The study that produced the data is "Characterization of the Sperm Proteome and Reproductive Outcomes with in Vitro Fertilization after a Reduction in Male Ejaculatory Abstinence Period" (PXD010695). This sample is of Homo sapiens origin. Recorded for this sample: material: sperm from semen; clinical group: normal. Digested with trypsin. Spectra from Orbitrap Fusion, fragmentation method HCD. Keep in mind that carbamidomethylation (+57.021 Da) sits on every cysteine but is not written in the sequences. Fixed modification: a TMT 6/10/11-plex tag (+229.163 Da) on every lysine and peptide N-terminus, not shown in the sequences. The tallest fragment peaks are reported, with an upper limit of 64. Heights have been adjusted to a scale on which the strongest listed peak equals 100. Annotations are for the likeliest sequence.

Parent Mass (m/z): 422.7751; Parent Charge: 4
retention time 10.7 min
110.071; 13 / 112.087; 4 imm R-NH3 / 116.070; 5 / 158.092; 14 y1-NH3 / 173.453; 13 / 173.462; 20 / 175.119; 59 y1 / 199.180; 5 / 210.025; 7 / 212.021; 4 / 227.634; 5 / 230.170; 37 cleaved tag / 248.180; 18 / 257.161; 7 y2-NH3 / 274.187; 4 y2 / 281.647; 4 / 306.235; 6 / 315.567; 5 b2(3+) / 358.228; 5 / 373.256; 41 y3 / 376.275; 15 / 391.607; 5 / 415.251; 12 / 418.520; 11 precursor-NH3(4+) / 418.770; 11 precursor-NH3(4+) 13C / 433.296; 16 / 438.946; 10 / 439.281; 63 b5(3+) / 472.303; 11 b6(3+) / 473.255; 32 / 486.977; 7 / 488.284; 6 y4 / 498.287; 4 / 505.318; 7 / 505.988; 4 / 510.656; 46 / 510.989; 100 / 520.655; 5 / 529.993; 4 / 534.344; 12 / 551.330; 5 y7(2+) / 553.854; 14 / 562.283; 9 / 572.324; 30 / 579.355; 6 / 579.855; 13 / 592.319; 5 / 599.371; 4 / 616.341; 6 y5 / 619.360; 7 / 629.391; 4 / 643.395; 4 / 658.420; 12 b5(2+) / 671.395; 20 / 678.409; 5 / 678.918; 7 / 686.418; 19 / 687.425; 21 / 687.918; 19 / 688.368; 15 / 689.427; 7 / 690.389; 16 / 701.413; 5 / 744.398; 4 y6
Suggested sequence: KKQQDVVR [high]
Chemical formula: C66[13C]12H137N18[15N]3O19; Monoisotopic mass: 1687.0713 Da; Explained intensity: 33%; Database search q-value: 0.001; From protein: SH3 domain-binding glutamic acid-rich-like protein 2 (SH3BGRL2, Q9UJC5); Location: 18-25; Residues the ladder does not order: none